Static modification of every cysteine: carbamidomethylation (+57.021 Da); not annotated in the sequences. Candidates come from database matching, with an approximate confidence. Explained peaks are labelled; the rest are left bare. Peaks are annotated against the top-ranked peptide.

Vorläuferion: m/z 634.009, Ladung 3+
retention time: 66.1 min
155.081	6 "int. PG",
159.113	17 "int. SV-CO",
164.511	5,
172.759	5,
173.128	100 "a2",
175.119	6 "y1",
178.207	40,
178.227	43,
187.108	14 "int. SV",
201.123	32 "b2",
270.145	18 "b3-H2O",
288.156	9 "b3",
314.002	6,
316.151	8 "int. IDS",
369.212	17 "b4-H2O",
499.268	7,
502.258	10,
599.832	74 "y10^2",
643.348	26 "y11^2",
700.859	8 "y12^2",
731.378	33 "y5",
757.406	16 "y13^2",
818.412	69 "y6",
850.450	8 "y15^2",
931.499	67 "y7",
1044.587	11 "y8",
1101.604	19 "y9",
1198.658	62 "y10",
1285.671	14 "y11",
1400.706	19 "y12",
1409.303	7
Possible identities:
1. SISVIDSPGILSGEK(gg)QR (99%)
Molecular formula: C80H138N24O29
Intensity explained: 84%
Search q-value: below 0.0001
From protein: EH domain-containing protein 4 (EHD4, Q9H223)
Location: 151-167
Measured neutral mass: 1899.005 Da

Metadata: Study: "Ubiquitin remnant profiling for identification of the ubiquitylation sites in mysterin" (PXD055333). The sample comes from Homo sapiens. Recorded for this sample: strain: HEK293T; material: cells; extract: K-ε-GG ubiquitin remnant peptide enrichment. The proteins had been digested by trypsin. The fragmentation method was HCD, and the measurements were made on Orbitrap Fusion Lumos.